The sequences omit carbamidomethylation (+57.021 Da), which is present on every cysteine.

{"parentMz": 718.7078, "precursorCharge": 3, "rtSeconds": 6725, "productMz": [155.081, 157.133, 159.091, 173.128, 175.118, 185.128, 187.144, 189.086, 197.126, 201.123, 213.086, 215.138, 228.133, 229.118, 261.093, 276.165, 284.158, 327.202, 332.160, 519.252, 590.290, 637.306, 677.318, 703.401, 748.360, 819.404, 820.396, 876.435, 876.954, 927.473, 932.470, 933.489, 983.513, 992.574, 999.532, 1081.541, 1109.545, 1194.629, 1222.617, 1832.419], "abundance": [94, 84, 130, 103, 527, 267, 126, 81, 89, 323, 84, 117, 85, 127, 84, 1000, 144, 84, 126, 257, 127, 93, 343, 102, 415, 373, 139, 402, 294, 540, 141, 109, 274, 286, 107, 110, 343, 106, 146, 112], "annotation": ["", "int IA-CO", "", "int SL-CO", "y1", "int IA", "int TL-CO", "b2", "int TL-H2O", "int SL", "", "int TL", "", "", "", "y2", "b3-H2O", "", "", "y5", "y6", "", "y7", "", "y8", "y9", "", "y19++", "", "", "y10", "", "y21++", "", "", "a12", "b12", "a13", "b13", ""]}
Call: STLTDSLVAAAGIIAASAAGDTR plus a sodium ion in place of a proton (+21.982 Da), site not determined 0.90
Neutral mass: 2153.102 Da

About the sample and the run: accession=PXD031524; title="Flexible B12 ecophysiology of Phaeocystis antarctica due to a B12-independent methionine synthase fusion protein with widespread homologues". Source species: Phaeocystis antarctica. Digested with trypsin. Which instrument? Q Exactive.